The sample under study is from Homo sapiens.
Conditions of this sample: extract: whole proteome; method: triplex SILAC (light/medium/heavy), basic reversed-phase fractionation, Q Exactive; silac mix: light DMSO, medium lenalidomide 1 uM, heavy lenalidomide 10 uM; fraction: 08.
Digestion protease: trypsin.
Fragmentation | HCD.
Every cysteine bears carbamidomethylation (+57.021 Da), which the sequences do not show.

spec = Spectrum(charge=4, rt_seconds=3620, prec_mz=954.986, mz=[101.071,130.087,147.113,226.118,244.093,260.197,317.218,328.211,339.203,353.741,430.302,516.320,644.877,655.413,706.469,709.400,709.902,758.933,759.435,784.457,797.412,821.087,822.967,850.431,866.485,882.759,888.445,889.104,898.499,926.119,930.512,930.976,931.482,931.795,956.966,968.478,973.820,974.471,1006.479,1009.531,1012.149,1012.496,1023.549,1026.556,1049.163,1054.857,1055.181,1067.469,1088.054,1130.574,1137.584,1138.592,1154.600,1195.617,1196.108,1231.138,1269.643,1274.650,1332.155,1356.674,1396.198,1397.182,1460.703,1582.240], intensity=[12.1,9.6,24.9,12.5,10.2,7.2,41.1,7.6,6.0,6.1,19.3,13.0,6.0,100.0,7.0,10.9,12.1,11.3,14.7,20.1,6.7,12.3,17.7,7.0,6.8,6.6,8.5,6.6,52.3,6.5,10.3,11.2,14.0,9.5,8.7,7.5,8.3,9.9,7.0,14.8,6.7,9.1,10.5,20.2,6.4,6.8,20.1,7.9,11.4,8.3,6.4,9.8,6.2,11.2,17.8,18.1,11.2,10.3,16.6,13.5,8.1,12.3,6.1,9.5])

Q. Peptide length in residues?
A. Residues: 34.

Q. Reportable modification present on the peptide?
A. No, nothing to report.

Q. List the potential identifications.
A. KRKPPVPLDWAEVQSQGEETNASDQQNEPQLGLK
Probability correct: 99%

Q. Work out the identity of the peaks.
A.
Imm-Q 101.071
y1-NH3 130.087
y1 147.113
internal-PQ 226.118
internal-DQ 244.093
y2 260.197
y3 317.218
y6^2 328.211
internal-PQL 339.203
b6^2 353.741
y4 430.302
b9^2 516.320
b11^2 644.877
y6 655.413
b6 706.469
b12^2 709.400
b12^2 isotope 709.902
b13^2 758.933
b13^2 isotope 759.435
y7 784.457
b21^3 797.412
b22^3 821.087
b14^2 822.967
b15^2 866.485
b24^3 888.445
y8 898.499
b16^2 930.512
b26^3 973.820
y9-NH3 1009.531
b18^2 1023.549
y9 1026.556
b28^3 1054.857
b19^2 1088.054
y10-NH3 1137.584
b20^2 1138.592
y10 1154.600
b21^2 1195.617
b22^2 1231.138
y11 1269.643
b23^2 1274.650
b24^2 1332.155
y12 1356.674
b25^2 1396.198

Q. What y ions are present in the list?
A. y1, y2, y3, y4, y6, y7, y8, y9, y10, y11 and y12.

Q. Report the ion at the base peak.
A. The peak at m/z 655.413 is y6: the last 6 residues (PQLGLK), charge 1+.

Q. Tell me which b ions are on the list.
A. b6, b9, b11, b12, b13, b14, b15, b16, b18, b19, b20, b21, b22, b23, b24, b25, b26 and b28.

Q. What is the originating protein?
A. SUMO-activating enzyme subunit 2 (UBA2, Q9UBT2), residues 275 to 308.